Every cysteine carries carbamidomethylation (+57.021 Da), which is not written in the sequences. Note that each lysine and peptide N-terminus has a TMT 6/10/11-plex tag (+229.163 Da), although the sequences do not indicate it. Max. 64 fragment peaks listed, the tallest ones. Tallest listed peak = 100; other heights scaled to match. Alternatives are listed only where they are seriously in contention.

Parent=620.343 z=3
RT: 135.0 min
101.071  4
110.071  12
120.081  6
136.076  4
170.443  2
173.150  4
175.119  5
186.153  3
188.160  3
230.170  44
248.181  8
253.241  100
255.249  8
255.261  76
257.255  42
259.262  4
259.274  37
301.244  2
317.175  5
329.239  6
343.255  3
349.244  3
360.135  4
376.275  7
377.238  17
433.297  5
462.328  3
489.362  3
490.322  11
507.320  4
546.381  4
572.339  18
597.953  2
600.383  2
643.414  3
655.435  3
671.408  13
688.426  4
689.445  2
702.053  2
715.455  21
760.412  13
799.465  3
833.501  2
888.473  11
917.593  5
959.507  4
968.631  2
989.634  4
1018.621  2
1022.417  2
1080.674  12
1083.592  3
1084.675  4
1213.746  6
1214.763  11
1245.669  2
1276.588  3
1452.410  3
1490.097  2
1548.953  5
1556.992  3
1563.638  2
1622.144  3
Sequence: VWGVQTAQCAQIIR, highly likely, 90%
Calculated monoisotopic mass: 1858.0086 Da
Intensity explained: 21%
Bonds covered: 9 of 13
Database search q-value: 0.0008
Protein: Pre-mRNA-processing factor 19 (MGAL_10B061151, A0A8B6DEU6)
Position in protein: 293-306
Taxon: Mytilus galloprovincialis
Fragment annotation:
intact tag	230.170
b3	572.339
y6	760.412
b4	671.408
y7	888.473
b1	329.239
y1	175.119
Q immonium	101.071
y8	959.507
b5	799.465
a4	643.414
y5	600.383
a1	301.244

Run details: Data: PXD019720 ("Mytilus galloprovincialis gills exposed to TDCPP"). Taxon: Mytilus galloprovincialis. Recorded for this sample: run type: fraction series; material: gills; mixed conditions: control, solvent control (acetone) and TDCPP 10 µg/L at 7 and 28 days; extract: high pH reversed-phase peptide fraction; fraction: fraction 8. Enzymatic digestion was performed using trypsin. Instrument = LTQ Orbitrap Elite.